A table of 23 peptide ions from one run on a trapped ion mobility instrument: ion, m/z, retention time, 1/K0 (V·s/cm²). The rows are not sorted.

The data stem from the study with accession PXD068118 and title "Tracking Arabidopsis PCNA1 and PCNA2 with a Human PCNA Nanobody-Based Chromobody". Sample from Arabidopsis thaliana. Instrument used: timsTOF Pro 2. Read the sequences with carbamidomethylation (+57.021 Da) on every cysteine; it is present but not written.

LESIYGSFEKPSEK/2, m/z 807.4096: 32.6 min, 1/K0 1.099
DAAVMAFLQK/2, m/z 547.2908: 55.6 min, 1/K0 0.887
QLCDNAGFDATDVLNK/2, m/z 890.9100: 45.3 min, 1/K0 1.105
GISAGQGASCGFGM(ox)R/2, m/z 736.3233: 18.2 min, 1/K0 0.984
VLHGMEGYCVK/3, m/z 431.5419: 21.2 min, 1/K0 0.781
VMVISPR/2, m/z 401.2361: 23.9 min, 1/K0 0.794
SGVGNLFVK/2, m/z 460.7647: 38.3 min, 1/K0 0.814
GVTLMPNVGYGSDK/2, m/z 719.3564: 43.6 min, 1/K0 0.957
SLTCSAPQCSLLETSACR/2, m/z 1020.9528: 39.3 min, 1/K0 1.162
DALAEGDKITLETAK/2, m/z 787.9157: 32.3 min, 1/K0 1.089
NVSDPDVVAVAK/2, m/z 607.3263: 25.2 min, 1/K0 0.909
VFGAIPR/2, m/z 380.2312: 27.5 min, 1/K0 0.766
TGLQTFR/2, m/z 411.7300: 19.7 min, 1/K0 0.765
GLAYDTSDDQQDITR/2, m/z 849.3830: 22.2 min, 1/K0 1.074
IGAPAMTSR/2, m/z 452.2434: 16.7 min, 1/K0 0.789
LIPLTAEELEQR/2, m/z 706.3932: 50.8 min, 1/K0 0.997
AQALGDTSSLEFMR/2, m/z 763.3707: 49.4 min, 1/K0 1.016
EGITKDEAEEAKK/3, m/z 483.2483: 11.3 min, 1/K0 0.770
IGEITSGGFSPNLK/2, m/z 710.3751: 43.2 min, 1/K0 0.974
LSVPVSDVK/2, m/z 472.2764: 28.9 min, 1/K0 0.822
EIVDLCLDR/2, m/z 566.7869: 45.3 min, 1/K0 0.894
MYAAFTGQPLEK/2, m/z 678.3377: 39.5 min, 1/K0 0.962
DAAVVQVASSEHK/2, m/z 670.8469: 15.8 min, 1/K0 0.995